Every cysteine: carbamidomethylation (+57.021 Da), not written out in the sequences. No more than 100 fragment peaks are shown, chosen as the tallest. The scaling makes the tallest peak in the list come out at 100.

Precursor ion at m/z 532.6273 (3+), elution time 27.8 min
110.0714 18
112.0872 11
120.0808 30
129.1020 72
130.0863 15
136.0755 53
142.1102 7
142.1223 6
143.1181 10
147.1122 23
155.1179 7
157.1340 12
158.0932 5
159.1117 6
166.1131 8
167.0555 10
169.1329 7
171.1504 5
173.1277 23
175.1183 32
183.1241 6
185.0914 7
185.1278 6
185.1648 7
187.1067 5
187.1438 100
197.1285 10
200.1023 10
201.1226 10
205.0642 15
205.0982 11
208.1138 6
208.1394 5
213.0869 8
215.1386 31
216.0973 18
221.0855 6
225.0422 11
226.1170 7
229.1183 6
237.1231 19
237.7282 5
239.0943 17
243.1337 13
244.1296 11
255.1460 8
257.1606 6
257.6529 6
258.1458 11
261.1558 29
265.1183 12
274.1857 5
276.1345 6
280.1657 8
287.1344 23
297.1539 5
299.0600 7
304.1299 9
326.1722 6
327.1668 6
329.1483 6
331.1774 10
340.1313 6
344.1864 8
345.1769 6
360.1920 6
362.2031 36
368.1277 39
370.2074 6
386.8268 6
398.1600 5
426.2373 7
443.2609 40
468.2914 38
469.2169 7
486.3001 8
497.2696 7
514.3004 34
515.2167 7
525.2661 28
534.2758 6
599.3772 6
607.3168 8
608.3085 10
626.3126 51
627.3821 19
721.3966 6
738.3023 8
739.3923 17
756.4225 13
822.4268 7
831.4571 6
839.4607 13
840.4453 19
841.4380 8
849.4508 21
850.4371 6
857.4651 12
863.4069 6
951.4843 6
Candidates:
* KVSQALETLTYTNK (high, 99%)
Chemical formula: C70H118N18O24 | Calculated mass: 1594.8566 Da | Share of listed intensity explained: 40% | Cleavages seen: 10 of 13 | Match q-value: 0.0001
Ions assigned: 129.1020 y1-H2O; 136.0755 imm. Y; 626.3126 y5; 443.2609 b4; 362.2031 y3; 514.3004 b5; 261.1558 y2; 525.2661 y4; 287.1344 SQA internal; 147.1122 y1; 840.4453 y7; 627.3821 b6; 739.3923 y6; 130.0863 y1-NH3; 839.4607 b8-H2O; 756.4225 b7; 857.4651 b8; 244.1296 y2-NH3; 608.3085 y5-H2O; 486.3001 a5; 426.2373 b4-NH3; 497.2696 b5-NH3; 822.4268 y7-H2O; 257.6529 b5++; 370.2074 y6++; 951.4843 y8-H2O; 345.1769 y3-NH3

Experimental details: The digest was prepared with trypsin. Setup: Q Exactive, HCD.